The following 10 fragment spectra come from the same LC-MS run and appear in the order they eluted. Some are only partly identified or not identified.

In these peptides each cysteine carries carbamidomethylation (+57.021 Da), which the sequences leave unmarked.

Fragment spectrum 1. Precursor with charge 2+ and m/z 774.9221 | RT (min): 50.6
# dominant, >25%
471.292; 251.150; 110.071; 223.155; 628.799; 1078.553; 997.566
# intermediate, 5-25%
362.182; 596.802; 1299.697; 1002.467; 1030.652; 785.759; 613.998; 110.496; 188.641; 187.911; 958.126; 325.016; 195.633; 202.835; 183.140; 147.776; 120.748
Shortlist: {"HLETAVEGLQPQVK": "low"}
Assignments: 110.071 imm(H); 223.155 a2+; 251.150 b2+; 362.182 b3-H2O+; 471.292 y4+; 997.566 y9+; 1078.553 b10+

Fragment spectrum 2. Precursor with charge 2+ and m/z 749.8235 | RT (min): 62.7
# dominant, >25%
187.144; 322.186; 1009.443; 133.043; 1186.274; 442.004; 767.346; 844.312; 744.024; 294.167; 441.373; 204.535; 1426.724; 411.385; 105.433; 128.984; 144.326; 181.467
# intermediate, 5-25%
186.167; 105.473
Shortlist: {"TLCDNQGCLDFR": "fairly high"}
Formula: C60H95N19O22S2 | Share of listed intensity explained: 42% | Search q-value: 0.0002 | Taxon: Sparus aurata
Assignments: 133.043 imm(C(cam)); 187.144 a2+; 322.186 y2+; 767.346 y6+; 1009.443 y8+

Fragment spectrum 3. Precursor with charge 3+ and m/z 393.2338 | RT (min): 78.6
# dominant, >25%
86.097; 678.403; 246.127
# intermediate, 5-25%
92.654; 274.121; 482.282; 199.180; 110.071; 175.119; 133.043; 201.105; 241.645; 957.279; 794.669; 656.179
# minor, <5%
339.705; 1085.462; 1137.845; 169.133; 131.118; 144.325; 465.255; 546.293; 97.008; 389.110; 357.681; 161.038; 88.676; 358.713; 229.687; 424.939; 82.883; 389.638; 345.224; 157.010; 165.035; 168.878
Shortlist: {"ILCIPVHGLR": "fairly high"}
Formula: C53H92N16O12S | Share of listed intensity explained: 68% | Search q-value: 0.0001 | Taxon: Sparus aurata
Assignments: 86.097 imm(L/I); 110.071 imm(H); 133.043 imm(C(cam)); 175.119 y1+; 199.180 a2+; 241.645 y4++; 246.127 int. LC-CO; 274.121 int. LC; 339.705 y6++; 345.224 y3+; 465.255 y4-NH3+; 482.282 y4+; 678.403 y6+

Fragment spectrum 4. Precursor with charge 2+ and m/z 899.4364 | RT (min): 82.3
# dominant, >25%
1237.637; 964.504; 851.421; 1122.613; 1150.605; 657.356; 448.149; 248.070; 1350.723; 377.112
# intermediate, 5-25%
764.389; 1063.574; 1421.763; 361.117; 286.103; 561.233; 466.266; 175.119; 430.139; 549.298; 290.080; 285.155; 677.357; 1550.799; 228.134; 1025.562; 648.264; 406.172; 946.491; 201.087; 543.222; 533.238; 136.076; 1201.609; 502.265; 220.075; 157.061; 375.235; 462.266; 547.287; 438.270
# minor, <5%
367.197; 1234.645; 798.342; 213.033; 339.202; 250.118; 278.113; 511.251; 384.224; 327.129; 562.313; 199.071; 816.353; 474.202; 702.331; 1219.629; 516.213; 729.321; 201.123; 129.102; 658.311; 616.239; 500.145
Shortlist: {"SCEALSSVLSSQSSSLR": "low", "SCEALSSVISSQSSSLR": "low"}
Assignments (first sequence): 175.119 y1+; 201.087 int. EA; 201.123 int. LS; 220.075 a2+; 248.070 b2+; 290.080 int. CE; 361.117 int. CEA; 375.235 y3+; 377.112 b3+; 430.139 b4-H2O+; 448.149 b4+; 462.266 y4+; 474.202 int. CEAL; 533.238 a5+; 543.222 b5-H2O+; 549.298 y5+; 561.233 b5+; 648.264 b6+; 677.357 y6+; 764.389 y7+; 816.353 b8-H2O+; 851.421 y8+; 946.491 y9-H2O+; 964.504 y9+; 1063.574 y10+; 1150.605 y11+; 1219.629 y12-H2O+; 1237.637 y12+; 1350.723 y13+; 1421.763 y14+; 1550.799 y15+
Likely interfering peptide: VGINYQPPTAVPGGDLAK (2+, m/z 898.98): 384.224 b4+; 547.287 b5+; 657.356 y7+; 1025.562 y11+; 1122.613 y12+

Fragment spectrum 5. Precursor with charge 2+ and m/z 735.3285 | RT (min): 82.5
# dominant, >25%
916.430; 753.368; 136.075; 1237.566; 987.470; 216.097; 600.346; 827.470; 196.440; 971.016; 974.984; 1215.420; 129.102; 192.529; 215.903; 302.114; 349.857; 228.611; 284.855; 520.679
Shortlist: {"MTSYAYFVATCR": "fairly high"}
Formula: C65H96N16O19S2 | Share of listed intensity explained: 43% | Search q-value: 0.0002 | Taxon: Sparus aurata
Assignments: 136.075 imm(Y); 302.114 b3-H2O+; 753.368 y6+; 916.430 y7+; 987.470 y8+; 1237.566 y10+

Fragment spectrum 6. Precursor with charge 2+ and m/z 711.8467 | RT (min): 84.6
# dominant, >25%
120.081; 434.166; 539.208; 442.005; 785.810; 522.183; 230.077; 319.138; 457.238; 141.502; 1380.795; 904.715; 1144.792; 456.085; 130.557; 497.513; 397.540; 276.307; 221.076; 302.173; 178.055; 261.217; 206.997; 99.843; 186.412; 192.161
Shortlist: {"VTQQLNTVFGNDS": "fairly high"}
Formula: C60H95N17O23 | Share of listed intensity explained: 37% | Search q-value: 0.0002 | Taxon: Sparus aurata
Assignments: 120.081 imm(F); 221.076 y2+; 319.138 int. FGN; 434.166 int. FGND; 457.238 b4+; 522.183 y5-NH3+; 539.208 y5+

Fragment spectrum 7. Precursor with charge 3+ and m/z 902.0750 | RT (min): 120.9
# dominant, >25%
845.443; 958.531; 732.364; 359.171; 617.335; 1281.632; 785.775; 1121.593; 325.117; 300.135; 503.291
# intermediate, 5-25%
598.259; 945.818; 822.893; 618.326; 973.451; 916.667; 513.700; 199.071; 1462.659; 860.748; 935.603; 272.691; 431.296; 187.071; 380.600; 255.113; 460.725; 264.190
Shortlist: {"NPFQQNMLSM[Oxidation]SECYILDNGGNKK": "low", "NPFQQNM[Oxidation]LSMSECYILDNGGNKK": "very low"}
Taxon: Sparus aurata
Assignments (first sequence): 359.171 b3+; 503.291 y5+; 598.259 b5-NH3+; 617.335 y6+; 732.364 y7+; 845.443 y8+; 958.531 y9+; 973.451 b8+; 1121.593 y10+; 1281.632 y11+

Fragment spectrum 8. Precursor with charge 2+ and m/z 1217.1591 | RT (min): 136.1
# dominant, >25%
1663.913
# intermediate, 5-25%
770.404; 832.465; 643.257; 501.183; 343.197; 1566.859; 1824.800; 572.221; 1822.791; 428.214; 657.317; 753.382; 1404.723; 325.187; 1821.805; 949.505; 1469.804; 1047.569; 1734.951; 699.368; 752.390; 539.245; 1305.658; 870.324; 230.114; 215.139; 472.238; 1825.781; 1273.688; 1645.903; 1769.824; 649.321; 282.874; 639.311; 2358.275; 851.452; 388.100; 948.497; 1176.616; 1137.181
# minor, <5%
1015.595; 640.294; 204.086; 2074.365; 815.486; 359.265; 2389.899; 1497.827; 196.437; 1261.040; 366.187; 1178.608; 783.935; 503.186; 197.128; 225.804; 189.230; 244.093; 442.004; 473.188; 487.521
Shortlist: {"ITQLENAPPPVEESIVVEEVLK": "fairly high"}
Formula: C109H181N25O37 | Share of listed intensity explained: 54% | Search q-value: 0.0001 | Taxon: Sparus aurata
Assignments: 197.128 b2-H2O+; 215.139 b2+; 230.114 int. TQ; 244.093 int. EN; 325.187 b3-H2O+; 343.197 b3+; 359.265 y3+; 428.214 int. LENA; 472.238 int. TQLE; 649.321 int. PPPVEE; 699.368 b6+; 752.390 b7-H2O+; 753.382 b7-NH3+; 770.404 b7+; 783.935 y14++; 815.486 y7+; 832.465 y15++; 1015.595 y9+; 1273.688 y11+; 1469.804 y13+; 1566.859 y14+; 1645.903 y15-H2O+; 1663.913 y15+; 1734.951 y16+

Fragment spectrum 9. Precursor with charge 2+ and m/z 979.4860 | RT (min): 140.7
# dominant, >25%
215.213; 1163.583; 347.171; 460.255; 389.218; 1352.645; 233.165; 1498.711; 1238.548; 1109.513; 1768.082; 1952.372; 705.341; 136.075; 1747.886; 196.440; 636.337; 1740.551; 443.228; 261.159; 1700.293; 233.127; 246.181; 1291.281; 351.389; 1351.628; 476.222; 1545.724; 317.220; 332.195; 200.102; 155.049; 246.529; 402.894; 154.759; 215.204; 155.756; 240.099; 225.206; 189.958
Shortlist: {"LFQAFLEEFQTGDGEVK": "fairly high"}
Formula: C90H132N20O29 | Share of listed intensity explained: 38% | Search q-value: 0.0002 | Taxon: Sparus aurata
Assignments: 233.165 a2+; 246.181 y2+; 261.159 b2+; 332.195 int. AFL; 347.171 int. FQA; 389.218 b3+; 443.228 b4-NH3+; 460.255 b4+; 705.341 y7+; 1109.513 y10+; 1238.548 y11+; 1351.628 y12+; 1498.711 y13+

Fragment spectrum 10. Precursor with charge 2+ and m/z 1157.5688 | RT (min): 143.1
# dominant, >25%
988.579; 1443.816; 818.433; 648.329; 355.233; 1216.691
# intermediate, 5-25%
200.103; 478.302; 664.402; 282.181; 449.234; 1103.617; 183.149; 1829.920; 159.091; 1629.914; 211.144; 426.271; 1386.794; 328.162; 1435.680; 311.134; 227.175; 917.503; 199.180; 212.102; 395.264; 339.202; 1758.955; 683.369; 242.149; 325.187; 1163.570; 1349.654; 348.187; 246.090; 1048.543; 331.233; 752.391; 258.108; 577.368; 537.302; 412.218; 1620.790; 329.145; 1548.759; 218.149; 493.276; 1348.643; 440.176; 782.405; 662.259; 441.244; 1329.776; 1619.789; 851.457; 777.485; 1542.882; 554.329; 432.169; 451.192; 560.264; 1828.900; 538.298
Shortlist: {"QGVGGSPLLTDADLAAFDEFYK": "low"}
Assignments: 1828.900 y16+
Likely interfering peptide: LLQAQESVGGILDPNLSVFLAK (2+, m/z 1156.65): 218.149 y2+; 227.175 b2+; 331.233 y3+; 355.233 b3+; 426.271 b4+; 478.302 y4+; 554.329 b5+; 577.368 y5+; 664.402 y6+; 683.369 b6+; 777.485 y7+; 988.579 y9+; 1103.617 y10+; 1216.691 y11+; 1329.776 y12+; 1386.794 y13+; 1443.816 y14+; 1542.882 y15+; 1629.914 y16+; 1758.955 y17+

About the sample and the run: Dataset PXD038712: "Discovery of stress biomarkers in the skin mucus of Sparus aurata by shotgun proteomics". The biological source of the sample is Sparus aurata. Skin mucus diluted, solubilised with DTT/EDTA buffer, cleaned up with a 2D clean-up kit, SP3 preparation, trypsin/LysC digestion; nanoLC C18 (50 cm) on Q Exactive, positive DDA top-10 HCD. Experimental condition: material: skin mucus; treatment: hypoxia. The enzyme used for digestion was trypsin. Source instrument: Q Exactive.